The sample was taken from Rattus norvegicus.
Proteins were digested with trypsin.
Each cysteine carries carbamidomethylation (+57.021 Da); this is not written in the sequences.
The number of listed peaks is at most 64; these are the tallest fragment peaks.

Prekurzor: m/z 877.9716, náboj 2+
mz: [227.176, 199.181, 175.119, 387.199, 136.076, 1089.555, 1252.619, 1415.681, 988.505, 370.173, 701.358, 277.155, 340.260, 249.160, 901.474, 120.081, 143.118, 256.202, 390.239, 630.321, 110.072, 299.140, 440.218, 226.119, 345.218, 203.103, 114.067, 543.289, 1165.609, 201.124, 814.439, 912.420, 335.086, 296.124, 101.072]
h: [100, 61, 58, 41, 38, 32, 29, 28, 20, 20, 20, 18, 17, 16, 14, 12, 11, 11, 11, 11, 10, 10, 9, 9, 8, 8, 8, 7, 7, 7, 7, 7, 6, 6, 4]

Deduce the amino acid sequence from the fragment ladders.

A precursor at m/z 877.9716 with charge 2+ means a neutral mass of 1753.929 Da.

y ladder, starting at 19.018 for water plus a proton, read from the C-terminus:
y1 175.119: +156.101 = R
y3 387.199: +212.080 = tentatively D + P, order unknown
y 543.289: +156.090 = tentatively R, or G + V, order unknown
y 630.321: +87.032 = S
y 701.358: +71.037 = A
y 814.439: +113.081 = L/I
y 901.474: +87.035 = S
y 988.505: +87.031 = S
y 1089.555: +101.050 = T
y 1252.619: +163.064 = Y
y 1415.681: +163.062 = Y
Remainder from the last y ion to MH+: 339.25 = a gap that this step does not resolve

b series read N-terminus first; origin at a proton (1.007):
b2 227.176: +226.169 = maybe L/I + L/I
b3 340.260: +113.084 = L/I

These steps get as far as <226.169>LYYTSSLAS<156.090><212.080>R, leaving the gaps open. Read L as L or I.

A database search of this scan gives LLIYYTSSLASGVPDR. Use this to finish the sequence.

226.169 = LL (calculated 226.168)
156.090 = GV (calculated 156.090)
212.080 = PD (calculated 212.080)
The peptide's calculated mass is 1753.925 Da.

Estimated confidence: near certain, 99%
Labelled peaks: b2+ (227.18), a2+ (199.18), y1+ (175.12), y3+ (387.20), Y immonium (136.08), y11+ (1089.56), y12+ (1252.62), y13+ (1415.68), y10+ (988.51), y3-NH3+ (370.17), y7+ (701.36), IY internal (277.16), b3+ (340.26), IY-CO internal (249.16), y9+ (901.47), LIY internal (390.24), y6+ (630.32), IYY internal (440.22), y5+ (543.29), SL internal (201.12), y8+ (814.44)